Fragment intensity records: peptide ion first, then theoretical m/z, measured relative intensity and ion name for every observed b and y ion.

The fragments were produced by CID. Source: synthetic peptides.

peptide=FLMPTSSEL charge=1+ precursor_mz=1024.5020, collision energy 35
348.177[0.01] <y3>
392.200[0.01] <b3>
435.209[0.01] <y4>
489.253[0.01] <b4>
536.256[0.01] <y5>
590.301[0.06] <b5>
633.309[1.00] <y6>
677.333[0.08] <b6>
764.349[0.44] <y7>
764.365[0.44] <b7>
877.434[0.01] <y8>
893.407[0.25] <b8>

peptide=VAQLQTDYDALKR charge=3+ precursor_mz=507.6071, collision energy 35
171.113[0.11] <b2>
175.119[0.01] <y1>
208.653[0.01] <y3(2+)>
299.171[0.15] <b3>
301.685[0.01] <y5(2+)>
303.214[0.01] <y2>
412.255[0.08] <b4>
416.298[0.01] <y3>
487.335[0.03] <y4>
540.314[0.04] <b5>
555.283[0.28] <y9(2+)>
611.825[0.61] <y10(2+)>
641.362[0.01] <b6>
673.851[0.01] <b12(2+)>
675.854[1.00] <y11(2+)>
711.373[0.44] <y12(2+)>
756.389[0.02] <b7>
765.425[0.03] <y6>
880.452[0.01] <y7>
919.452[0.01] <b8>
981.500[0.02] <y8>
1034.479[0.01] <b9>
1105.516[0.01] <b10>
1109.559[0.01] <y9>
1218.600[0.01] <b11>
1222.643[0.01] <y10>

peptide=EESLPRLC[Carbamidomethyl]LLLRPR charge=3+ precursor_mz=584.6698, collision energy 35
175.119[0.03] <y1>
259.092[0.06] <b2>
271.182[0.04] <y4(2+)>
272.172[0.10] <y2>
346.124[0.05] <b3>
413.227[0.10] <b7(2+)>
428.273[0.05] <y3>
459.209[0.01] <b4>
464.281[0.06] <y7(2+)>
493.242[0.09] <b8(2+)>
520.823[0.15] <y8(2+)>
549.784[0.06] <b9(2+)>
598.874[0.03] <y9(2+)>
647.400[0.68] <y10(2+)>
654.441[0.09] <y5>
703.942[0.13] <y11(2+)>
712.362[0.02] <b6>
740.919[0.16] <b12(2+)>
747.458[1.00] <y12(2+)>
767.525[0.05] <y6>
789.445[0.19] <b13(2+)>
811.980[0.12] <y13(2+)>
825.446[0.01] <b7>
927.556[0.01] <y7>
985.477[0.03] <b8>
1040.640[0.01] <y8>
1098.561[0.03] <b9>
1211.645[0.01] <b10>
1324.729[0.01] <b11>

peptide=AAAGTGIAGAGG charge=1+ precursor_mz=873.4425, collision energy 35
261.119[0.01] <y4>
271.140[0.01] <b4>
332.156[0.02] <y5>
372.188[0.02] <b5>
429.209[0.02] <b6>
445.241[0.04] <y6>
502.262[0.12] <y7>
542.293[0.16] <b7>
603.310[0.08] <y8>
613.330[0.27] <b8>
660.331[0.31] <y9>
670.352[0.26] <b9>
731.368[0.43] <y10>
741.389[1.00] <b10>
798.410[0.61] <b11>
802.405[0.01] <y11>

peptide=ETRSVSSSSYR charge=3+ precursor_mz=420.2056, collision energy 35
175.119[0.01] <y1>
194.103[0.01] <b3(2+)>
213.111[0.02] <y3(2+)>
231.098[0.01] <b2>
287.153[0.01] <b5(2+)>
300.143[0.01] <y5(2+)>
343.659[1.00] <y6(2+)>
387.199[0.01] <b3>
393.193[0.02] <y7(2+)>
425.214[0.01] <y3>
436.709[0.01] <y8(2+)>
474.231[0.01] <b4>
512.246[0.01] <y4>
514.760[0.14] <y9(2+)>
573.299[0.01] <b5>
599.278[0.01] <y5>
660.331[0.01] <b6>

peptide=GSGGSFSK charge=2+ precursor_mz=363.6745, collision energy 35
145.061[0.28] <b2>
147.113[0.05] <y1>
202.082[0.02] <b3>
234.145[0.04] <y2>
259.104[0.02] <b4>
263.137[0.01] <y5(2+)>
291.648[0.05] <y6(2+)>
335.164[0.25] <y7(2+)>
346.136[0.46] <b5>
381.213[0.04] <y3>
468.245[0.08] <y4>
493.204[0.02] <b6>
525.267[0.12] <y5>
580.236[0.04] <b7>
582.288[1.00] <y6>
669.320[0.01] <y7>

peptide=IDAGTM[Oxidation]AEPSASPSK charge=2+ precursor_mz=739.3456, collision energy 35
229.118[0.01] <b2>
234.145[0.01] <y2>
300.155[0.03] <b3>
331.198[0.18] <y3>
337.179[0.01] <y7(2+)>
357.177[0.01] <b4>
418.230[0.18] <y4>
437.219[0.01] <y9(2+)>
458.225[0.02] <b5>
489.267[0.04] <y5>
510.737[0.01] <y10(2+)>
561.261[0.02] <y11(2+)>
576.299[0.04] <y6>
589.772[0.03] <y12(2+)>
605.260[0.04] <b6>
625.290[0.16] <y13(2+)>
673.352[1.00] <y7>
676.297[0.06] <b7>
682.804[0.24] <y14(2+)>
802.394[0.19] <y8>
805.340[0.27] <b8>
873.431[0.33] <y9>
902.392[0.01] <b9>
989.424[0.02] <b10>
1020.467[0.20] <y10>
1060.462[0.13] <b11>
1121.514[0.06] <y11>
1147.494[0.13] <b12>
1178.536[0.19] <y12>
1244.546[0.01] <b13>
1249.573[0.02] <y13>
1331.578[0.02] <b14>
1364.600[0.01] <y14>

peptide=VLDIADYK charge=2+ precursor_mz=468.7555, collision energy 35
147.113[0.01] <y1>
213.160[0.24] <b2>
305.166[0.01] <y5(2+)>
310.176[0.11] <y2>
328.187[0.10] <b3>
419.221[0.01] <y7(2+)>
425.203[0.17] <y3>
441.271[0.10] <b4>
496.240[0.14] <y4>
512.308[0.08] <b5>
609.324[0.11] <y5>
627.335[0.06] <b6>
724.351[1.00] <y6>
790.398[0.01] <b7>
837.435[0.06] <y7>